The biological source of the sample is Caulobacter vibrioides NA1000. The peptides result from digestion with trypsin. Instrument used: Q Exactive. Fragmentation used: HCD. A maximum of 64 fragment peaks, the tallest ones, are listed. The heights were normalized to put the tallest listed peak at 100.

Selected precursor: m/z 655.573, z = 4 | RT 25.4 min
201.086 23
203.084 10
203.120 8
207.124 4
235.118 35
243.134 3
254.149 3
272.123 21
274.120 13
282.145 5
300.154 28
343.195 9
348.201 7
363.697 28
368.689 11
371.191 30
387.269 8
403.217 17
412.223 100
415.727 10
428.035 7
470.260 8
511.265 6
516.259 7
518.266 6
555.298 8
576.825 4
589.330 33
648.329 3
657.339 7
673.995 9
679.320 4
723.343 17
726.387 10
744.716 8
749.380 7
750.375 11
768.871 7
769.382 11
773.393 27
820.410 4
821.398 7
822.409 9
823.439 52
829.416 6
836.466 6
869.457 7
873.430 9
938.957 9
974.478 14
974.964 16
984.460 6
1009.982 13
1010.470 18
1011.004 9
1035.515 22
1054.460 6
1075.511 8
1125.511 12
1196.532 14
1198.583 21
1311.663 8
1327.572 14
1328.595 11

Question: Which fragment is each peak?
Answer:
387.269	y3 +VLR
589.330	y5 +SD
726.387	y6 +H
363.697	y6++
823.439	y7 +P
412.223	y7++
1035.515	y9 +PD
518.266	y9++
1198.583	y10 +Y
1311.663	y11 +I
773.393	y13++ +PH
873.430	y15++ +AE
938.957	y16++ +M
974.478	y17++ +A
1009.982	y18++ +A
1075.511	y19++ +M
300.154	b3 +VAE
371.191	b4 +A
470.260	b5 +V
403.217	y7-H2O++
282.145	b3-H2O
343.195	a4
201.086	int AE
203.084	int MA
207.124	int PH-CO
235.118	int PH
272.123	int AEA
274.120	int MAA
348.201	int PHI
511.265	int PHIY
723.343	int PHIYPD

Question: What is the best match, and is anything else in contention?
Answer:
  VAEAVMAAMAEPHIYPDPHSDVLR, 99%

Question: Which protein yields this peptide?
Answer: Histidinol-phosphate aminotransferase 2 (hisC2, Q9A5B6), residues 66 to 89.